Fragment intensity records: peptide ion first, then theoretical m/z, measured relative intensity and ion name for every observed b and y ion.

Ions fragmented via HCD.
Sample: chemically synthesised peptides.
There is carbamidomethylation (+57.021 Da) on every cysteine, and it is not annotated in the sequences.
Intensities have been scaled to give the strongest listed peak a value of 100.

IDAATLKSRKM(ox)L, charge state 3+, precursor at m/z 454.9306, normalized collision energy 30
132.102: 13 = y1
229.118: 12 = b2
279.137: 2 = y2
300.155: 3 = b3
389.734: 2 = y6^2
446.276: 4 = y7^2
496.800: 13 = y8^2
532.318: 12 = y9^2
567.837: 45 = y10^2
616.345: 9 = b11^2
625.350: 100 = y11^2
650.365: 9 = y5
778.460: 8 = y6
891.544: 3 = y7
992.592: 3 = y8

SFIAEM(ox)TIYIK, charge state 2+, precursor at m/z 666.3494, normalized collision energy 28
147.113: 17 = y1
235.108: 81 = b2
260.197: 9 = y2
348.192: 28 = b3
419.229: 7 = b4
423.260: 25 = y3
457.239: 4 = y7^2
492.757: 5 = y8^2
536.344: 7 = y4
548.271: 2 = b5
549.299: 28 = y9^2
622.833: 2 = y10^2
637.392: 9 = y5
784.427: 16 = y6
796.355: 2 = b7
913.470: 42 = y7
984.507: 100 = y8
1072.502: 2 = b9
1097.591: 39 = y9

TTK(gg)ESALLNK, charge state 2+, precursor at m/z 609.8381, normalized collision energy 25
147.113: 13 = y1
203.103: 20 = b2
261.156: 36 = y2
374.240: 21 = y3
445.241: 24 = b3
487.324: 13 = y4
508.790: 100 = y8^2
558.361: 9 = y5
559.314: 39 = y9^2
574.283: 12 = b4
645.393: 36 = y6
661.315: 4 = b5
732.352: 8 = b6
774.436: 55 = y7
845.436: 15 = b7
958.520: 24 = b8
1016.573: 47 = y8
1072.563: 8 = b9
1117.621: 2 = y9

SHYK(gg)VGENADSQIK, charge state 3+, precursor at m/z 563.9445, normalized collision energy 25
147.113: 26 = y1
225.098: 68 = b2
260.197: 8 = y2
315.653: 7 = b4^2
365.188: 15 = b5^2
388.162: 14 = b3
388.201: 10 = y7^2
393.698: 9 = b6^2
452.722: 8 = y8^2
458.220: 46 = b7^2
475.287: 27 = y4
515.241: 28 = b8^2
550.760: 33 = b9^2
590.314: 100 = y5
608.273: 9 = b10^2
630.299: 15 = b4
651.836: 19 = y11^2
661.352: 84 = y6
715.818: 9 = b12^2
729.368: 31 = b5
733.368: 72 = y12^2
772.360: 11 = b13^2
775.394: 77 = y7
786.389: 12 = b6
904.437: 18 = y8
915.432: 55 = b7
961.458: 32 = y9
1060.527: 14 = y10
1465.728: 6 = y12

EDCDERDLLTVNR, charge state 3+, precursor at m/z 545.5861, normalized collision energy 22
245.077: 4 = b2
245.143: 12 = y4^2
289.162: 9 = y2
301.685: 11 = y5^2
388.230: 25 = y3
489.278: 100 = y4
493.791: 5 = y8^2
517.198: 7 = b8^2
520.134: 1 = b4
558.312: 16 = y9^2
573.740: 6 = b9^2
602.362: 38 = y5
615.826: 15 = y10^2
624.264: 2 = b10^2
695.841: 28 = y11^2
715.446: 2 = y6
753.354: 7 = y12^2
920.305: 2 = b7
1033.389: 6 = b8

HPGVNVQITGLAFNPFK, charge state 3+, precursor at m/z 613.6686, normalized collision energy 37
147.113: 13 = y1
235.119: 45 = b2
253.130: 6 = b5^2
292.140: 5 = b3
294.181: 15 = y2
302.664: 18 = b6^2
366.693: 7 = b7^2
391.234: 87 = y3
423.235: 2 = b8^2
473.759: 2 = b9^2
502.270: 1 = b10^2
505.252: 100 = b5
604.320: 43 = b6
652.345: 26 = y5
723.382: 40 = y6
732.379: 67 = b7
836.466: 11 = y7
845.463: 10 = b8
893.488: 33 = y8
946.510: 1 = b9
994.536: 26 = y9
1003.532: 9 = b10
1107.620: 6 = y10

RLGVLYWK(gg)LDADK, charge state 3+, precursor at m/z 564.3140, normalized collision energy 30
147.113: 15 = y1
262.140: 12 = y2
270.192: 1 = b2
327.214: 4 = b3
333.177: 22 = y3
402.217: 8 = y6^2
426.282: 41 = b4
444.758: 2 = b7^2
448.204: 30 = y4
495.256: 34 = y7^2
539.366: 100 = b5
561.288: 76 = y5
565.827: 14 = b8^2
576.788: 13 = y8^2
622.369: 1 = b9^2
633.330: 2 = y9^2
679.883: 3 = b10^2
702.430: 93 = b6
803.426: 57 = y6
888.509: 24 = b7
989.505: 41 = y7
1130.647: 2 = b8
1152.568: 10 = y8

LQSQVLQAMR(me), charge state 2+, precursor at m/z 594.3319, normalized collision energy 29
189.135: 7 = y1
242.150: 31 = b2
320.175: 2 = y2
329.182: 6 = b3
391.212: 10 = y3
457.241: 2 = b4
519.271: 13 = y4
632.355: 30 = y5
731.423: 23 = y6
859.482: 16 = y7
946.514: 100 = y8
1074.572: 2 = y9

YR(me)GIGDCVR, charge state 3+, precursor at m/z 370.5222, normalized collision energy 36
167.597: 3 = b2^2
175.119: 85 = y1
196.108: 3 = b3^2
217.613: 4 = y3^2
274.187: 53 = y2
275.126: 2 = y4^2
334.187: 23 = b2
391.209: 65 = b3
434.218: 100 = y3
473.748: 2 = y8^2
504.293: 8 = b4
549.245: 23 = y4
561.314: 12 = b5
606.266: 52 = y5
676.341: 12 = b6

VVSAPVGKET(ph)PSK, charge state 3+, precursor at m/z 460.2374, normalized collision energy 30
147.113: 7 = y1
199.144: 17 = b2
234.145: 1 = y2
286.176: 2 = b3
331.198: 16 = y3
454.266: 2 = b5
511.750: 100 = y9^2
547.268: 9 = y10^2
590.784: 22 = y11^2
640.318: 8 = y12^2
641.254: 2 = y5
769.349: 2 = y6
826.371: 26 = y7
925.439: 9 = y8
1022.492: 14 = y9